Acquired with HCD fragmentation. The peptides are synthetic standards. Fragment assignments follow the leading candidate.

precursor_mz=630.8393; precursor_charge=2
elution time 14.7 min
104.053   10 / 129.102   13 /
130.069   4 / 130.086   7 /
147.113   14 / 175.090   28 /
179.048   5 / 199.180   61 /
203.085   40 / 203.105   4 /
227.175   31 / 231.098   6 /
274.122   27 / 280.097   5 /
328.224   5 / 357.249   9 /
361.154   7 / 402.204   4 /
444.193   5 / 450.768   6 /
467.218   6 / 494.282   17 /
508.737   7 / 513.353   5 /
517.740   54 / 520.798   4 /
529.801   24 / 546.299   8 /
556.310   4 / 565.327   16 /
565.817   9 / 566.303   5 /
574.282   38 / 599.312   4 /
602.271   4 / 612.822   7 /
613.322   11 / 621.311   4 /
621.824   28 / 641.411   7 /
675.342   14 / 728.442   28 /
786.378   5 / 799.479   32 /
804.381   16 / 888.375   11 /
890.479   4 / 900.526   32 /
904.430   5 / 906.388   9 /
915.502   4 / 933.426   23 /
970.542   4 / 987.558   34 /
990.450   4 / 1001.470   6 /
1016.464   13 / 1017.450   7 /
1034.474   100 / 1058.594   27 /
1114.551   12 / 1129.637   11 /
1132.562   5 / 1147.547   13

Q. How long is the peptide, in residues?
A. A total of 12 residues.

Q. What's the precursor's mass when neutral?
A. 1259.664 Da, where the mass equals 2 times (m/z − 1.00728).

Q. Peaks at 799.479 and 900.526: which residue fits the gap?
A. Delta = 101.047; match: threonine (T) (residue mass 101.048).

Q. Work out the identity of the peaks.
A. 147.113 = y1 +K, 357.249 = y3 +PL, 513.353 = y4 +R, 641.411 = y5 +Q, 728.442 = y6 +S, 799.479 = y7 +A, 900.526 = y8 +T, 450.768 = y8++, 987.558 = y9 +S, 494.282 = y9++, 1058.594 = y10 +A, 529.801 = y10++, 1129.637 = y11 +A, 203.085 = b2 +MA, 274.122 = b3 +A, 361.154 = b4 +S, 904.430 = b9, 129.102 = y1-H2O, 130.086 = y1-NH3, 520.798 = y10-H2O++, 556.310 = y11-H2O++, 444.193 = b5-H2O, 175.090 = a2, 104.053 = M immonium

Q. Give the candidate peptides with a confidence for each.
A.
  MAASTASQRPLK (99%)

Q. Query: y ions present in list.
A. y1, y3, y4, y5, y6, y7, y8, y9, y10 and y11.